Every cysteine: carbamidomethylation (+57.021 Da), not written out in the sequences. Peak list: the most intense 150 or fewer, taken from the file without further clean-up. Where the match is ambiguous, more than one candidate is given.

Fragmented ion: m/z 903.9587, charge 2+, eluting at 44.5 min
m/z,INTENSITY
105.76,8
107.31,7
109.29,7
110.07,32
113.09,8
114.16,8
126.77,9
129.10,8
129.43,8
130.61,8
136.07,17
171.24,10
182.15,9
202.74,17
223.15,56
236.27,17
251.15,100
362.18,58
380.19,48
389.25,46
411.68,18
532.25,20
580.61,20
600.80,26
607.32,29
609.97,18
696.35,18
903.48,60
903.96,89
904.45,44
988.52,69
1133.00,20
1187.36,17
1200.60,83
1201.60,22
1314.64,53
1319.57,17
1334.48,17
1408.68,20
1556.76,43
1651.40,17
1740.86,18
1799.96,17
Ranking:
#1 HLEINPDHSFIDTLR	90%
PTMs: none
Precursor mass error: -1.8 ppm
Intensity explained: 65%
Order not fixed by the main ion series: H1-L2, P6-D7, H8-D12, T13-R15
Fragment assignments: 110.07 [imm H], 223.15 [a2], 251.15 [b2], 362.18 [b3-H2O], 380.19 [b3], 389.25 [y3], 600.80 [y10^2+], 607.32 [b5], 903.96 [parent^2+], 904.45 [parent^2+ isotope], 988.52 [y8], 1200.60 [y10], 1201.60 [y10 isotope], 1314.64 [y11], 1556.76 [y13]

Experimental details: Conditions of this sample: run type: standard. Acquired with HCD fragmentation. No biological sample was used; the peptides were synthesised.